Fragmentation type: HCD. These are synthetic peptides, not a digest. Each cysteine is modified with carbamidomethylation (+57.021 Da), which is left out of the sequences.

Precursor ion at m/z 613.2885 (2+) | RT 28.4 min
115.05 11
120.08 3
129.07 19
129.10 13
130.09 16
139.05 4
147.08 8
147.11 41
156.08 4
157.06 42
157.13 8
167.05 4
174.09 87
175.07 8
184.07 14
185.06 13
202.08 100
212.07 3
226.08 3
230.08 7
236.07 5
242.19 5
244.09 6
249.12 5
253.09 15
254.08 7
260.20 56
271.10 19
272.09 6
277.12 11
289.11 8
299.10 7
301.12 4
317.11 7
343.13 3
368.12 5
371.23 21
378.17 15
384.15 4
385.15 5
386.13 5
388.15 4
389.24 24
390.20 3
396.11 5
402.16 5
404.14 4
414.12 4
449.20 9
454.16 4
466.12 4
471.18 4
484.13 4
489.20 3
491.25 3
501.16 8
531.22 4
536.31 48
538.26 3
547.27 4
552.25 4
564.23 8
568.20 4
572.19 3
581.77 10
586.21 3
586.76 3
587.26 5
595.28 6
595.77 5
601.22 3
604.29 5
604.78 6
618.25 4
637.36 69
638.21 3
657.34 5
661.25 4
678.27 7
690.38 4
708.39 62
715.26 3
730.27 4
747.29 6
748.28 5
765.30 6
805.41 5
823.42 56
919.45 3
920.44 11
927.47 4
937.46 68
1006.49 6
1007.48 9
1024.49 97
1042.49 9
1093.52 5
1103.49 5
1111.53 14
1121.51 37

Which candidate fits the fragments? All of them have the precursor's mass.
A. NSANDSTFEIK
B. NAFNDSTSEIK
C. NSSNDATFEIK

Candidate C. Matched b and y ions per candidate: 8 for A, 5 for B and 12 for C.

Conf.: 0.99
Assigned peaks: 120.08 Imm-F, 129.10 y1-18, 130.09 y1-17, 147.08 internal-SS-28, 147.11 y1, 157.06 internal-SS-18, 174.09 a2, 175.07 internal-SS, 184.07 b2-18, 185.06 b2-17, 202.08 b2, 230.08 internal-ND, 242.19 y2-18, 249.12 internal-TF, 260.20 y2, 271.10 b3-18, 272.09 b3-17, 277.12 internal-FE, 289.11 b3, 299.10 internal-SND-18, 301.12 internal-NDA, 317.11 internal-SND, 371.23 y3-18, 378.17 internal-TFE, 385.15 b4-18, 386.13 b4-17, 388.15 internal-SNDA, 389.24 y3, 402.16 internal-NDAT, 404.14 internal-SSND, 449.20 internal-ATFE, 491.25 internal-TFEI, 501.16 b5-17, 536.31 y4, 604.78 precursor-17^2, 637.36 y5, 690.38 y6-18, 708.39 y6, 805.41 y7-18, 823.42 y7, 919.45 y8-18, 920.44 y8-17, 937.46 y8, 1006.49 y9-18, 1007.48 y9-17, 1024.49 y9, 1093.52 y10-18, 1111.53 y10